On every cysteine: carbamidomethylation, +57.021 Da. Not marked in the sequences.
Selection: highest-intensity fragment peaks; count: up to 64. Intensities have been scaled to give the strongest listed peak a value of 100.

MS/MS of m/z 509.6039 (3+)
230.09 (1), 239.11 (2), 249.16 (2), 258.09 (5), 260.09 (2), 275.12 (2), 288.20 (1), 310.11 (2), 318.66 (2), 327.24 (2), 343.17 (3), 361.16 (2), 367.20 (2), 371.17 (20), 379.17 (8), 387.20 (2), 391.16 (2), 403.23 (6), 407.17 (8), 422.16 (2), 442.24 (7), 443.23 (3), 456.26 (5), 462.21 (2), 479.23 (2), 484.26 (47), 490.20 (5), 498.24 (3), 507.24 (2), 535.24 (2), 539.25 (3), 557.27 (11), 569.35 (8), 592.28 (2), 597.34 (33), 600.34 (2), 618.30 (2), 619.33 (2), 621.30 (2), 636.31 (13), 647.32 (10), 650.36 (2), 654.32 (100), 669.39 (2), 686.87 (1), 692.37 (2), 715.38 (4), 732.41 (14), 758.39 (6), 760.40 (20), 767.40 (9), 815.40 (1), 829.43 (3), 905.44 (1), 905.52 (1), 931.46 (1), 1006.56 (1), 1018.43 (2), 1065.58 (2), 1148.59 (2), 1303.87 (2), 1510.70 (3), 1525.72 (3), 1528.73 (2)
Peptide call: PCILIYIPDGHTK (confidence 0.99)
Mods: only the fixed ones | Chemical formula: C70H111N17O19S | Calculated monoisotopic mass: 1525.7963 Da | Precursor mass error: -4.2 ppm | Bonds covered: 9 of 12 | Protein's organism: Mus musculus | Observed mass: 1525.790 Da | Cleavage: one end was not made by the enzyme | Order not fixed by the main ion series: G10-K13
Fragment ions: 230.09 a2 | 239.11 internal HT | 258.09 b2 | 310.11 internal DGH | 318.66 y6-H2O(2+) | 343.17 a3 | 371.17 b3 | 387.20 internal CIL | 407.17 internal PDGH | 442.24 y4 | 456.26 a4 | 484.26 b4 | 539.25 y5-H2O | 557.27 y5 | 569.35 a5 | 597.34 b5 | 636.31 y6-H2O | 654.32 y6 | 715.38 y12(2+) | 732.41 a6 | 760.40 b6 | 767.40 y7

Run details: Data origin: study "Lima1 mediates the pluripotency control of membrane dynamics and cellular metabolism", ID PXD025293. Species of origin: Mus musculus. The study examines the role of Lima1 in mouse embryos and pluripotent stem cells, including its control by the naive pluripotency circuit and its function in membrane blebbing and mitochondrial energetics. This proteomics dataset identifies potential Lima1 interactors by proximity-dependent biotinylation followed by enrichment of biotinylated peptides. Conditions of this sample: treatment: proximity-dependent biotinylation of Lima1 interactors; extract: anti-biotin antibody enrichment of biotinylated peptides. The protein sample was treated with trypsin for digestion. The mass spectrometer used for acquisition was timsTOF Pro. The software merged each recognised isotope cluster into one peak at charge 1.